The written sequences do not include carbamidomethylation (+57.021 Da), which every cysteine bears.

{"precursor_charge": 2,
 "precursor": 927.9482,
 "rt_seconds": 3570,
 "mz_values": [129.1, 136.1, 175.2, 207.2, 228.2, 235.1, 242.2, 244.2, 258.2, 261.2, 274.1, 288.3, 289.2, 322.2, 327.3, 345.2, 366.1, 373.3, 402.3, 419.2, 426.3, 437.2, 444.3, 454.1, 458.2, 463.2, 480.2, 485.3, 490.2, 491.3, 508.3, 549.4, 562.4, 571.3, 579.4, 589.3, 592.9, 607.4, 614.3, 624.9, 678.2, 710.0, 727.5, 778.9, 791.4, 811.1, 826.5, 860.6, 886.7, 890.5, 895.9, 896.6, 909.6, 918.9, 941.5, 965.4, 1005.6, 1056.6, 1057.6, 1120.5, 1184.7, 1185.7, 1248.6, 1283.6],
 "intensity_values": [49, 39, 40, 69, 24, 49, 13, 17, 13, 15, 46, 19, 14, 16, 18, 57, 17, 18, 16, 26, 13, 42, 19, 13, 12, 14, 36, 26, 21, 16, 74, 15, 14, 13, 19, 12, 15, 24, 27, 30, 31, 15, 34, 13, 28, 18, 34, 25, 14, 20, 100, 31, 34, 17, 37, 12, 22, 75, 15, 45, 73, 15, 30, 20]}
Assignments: 136.1 [Y immonium]; 175.2 [y1+]; 207.2 [a2+]; 235.1 [b2+]; 288.3 [y2+]; 322.2 [b3+]; 402.3 [y3+]; 419.2 [b4-H2O+]; 437.2 [b4+]; 480.2 [a5+]; 490.2 [b5-H2O+]; 508.3 [b5+]; 549.4 [y4+]; 589.3 [b6-H2O+ or b11++]; 607.4 [b6+]; 624.9 [y10++]; 678.2 [y5+]; 710.0 [y12++]; 727.5 [b13++]; 791.4 [y6+]; 811.1 [y14++]; 890.5 [y7+]; 918.9 [precursor-H2O++]; 965.4 [b9+]; 1005.6 [y8+]; 1120.5 [y9+]; 1248.6 [y10+]
What it could be:
* AYSDAVKDDVLEM[Oxidation]NIR [0.99]
PTMs: oxidation on M13
Chemical formula: C78H127N21O29S
Monoisotopic mass: 1853.8829 Da
Precursor mass error: -0.6 ppm
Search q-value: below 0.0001
Precursor neutral mass: 1853.882 Da

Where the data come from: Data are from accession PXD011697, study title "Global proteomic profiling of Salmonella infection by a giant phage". The analysed material came from Salmonella phage SPN3US. The digesting enzyme was trypsin. Measurements were performed with Orbitrap Fusion Lumos as the instrument. The fragment scans are low resolution (about ±0.5 m/z).